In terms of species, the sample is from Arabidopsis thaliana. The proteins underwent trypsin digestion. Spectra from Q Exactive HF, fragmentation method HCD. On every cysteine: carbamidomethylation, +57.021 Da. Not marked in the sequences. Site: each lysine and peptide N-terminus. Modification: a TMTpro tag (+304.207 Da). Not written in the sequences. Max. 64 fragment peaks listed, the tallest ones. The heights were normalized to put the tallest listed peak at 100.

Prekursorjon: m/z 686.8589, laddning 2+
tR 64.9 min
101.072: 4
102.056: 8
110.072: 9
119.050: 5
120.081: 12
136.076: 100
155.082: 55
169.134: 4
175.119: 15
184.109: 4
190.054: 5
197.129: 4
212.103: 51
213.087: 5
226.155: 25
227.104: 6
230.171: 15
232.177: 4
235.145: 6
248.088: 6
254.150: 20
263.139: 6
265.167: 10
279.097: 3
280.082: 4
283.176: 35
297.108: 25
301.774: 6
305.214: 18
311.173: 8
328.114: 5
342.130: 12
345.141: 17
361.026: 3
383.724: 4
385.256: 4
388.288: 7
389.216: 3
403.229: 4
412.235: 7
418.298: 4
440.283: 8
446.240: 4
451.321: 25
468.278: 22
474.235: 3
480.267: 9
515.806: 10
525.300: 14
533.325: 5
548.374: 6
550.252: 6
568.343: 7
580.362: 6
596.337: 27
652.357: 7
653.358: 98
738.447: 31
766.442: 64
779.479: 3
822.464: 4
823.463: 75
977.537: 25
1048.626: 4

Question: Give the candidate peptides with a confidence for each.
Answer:
1. YGAGIGPGVYD | 99%

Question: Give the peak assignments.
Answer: 136.08: Y immonium | 155.08: internal-GP | 212.10: internal-GPG | 235.15: internal-VY-CO | 254.15: internal-PGV | 263.14: internal-VY | 279.10: y2-H2O | 297.11: y2 | 305.21: cleaved tag | 311.17: internal-GPGV | 440.28: a1 | 468.28: b1 | 525.30: b2 | 550.25: y5 | 568.34: a3 | 596.34: b3 | 653.36: b4 | 738.45: a5 | 766.44: b5 | 823.46: b6 | 977.54: b8

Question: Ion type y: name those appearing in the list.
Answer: y2 and y5.

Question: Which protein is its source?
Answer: 5-methyltetrahydropteroyltriglutamate--homocysteine methyltransferase 1 (MS1, O50008), residues 689 to 699 (shared; other genes: 9).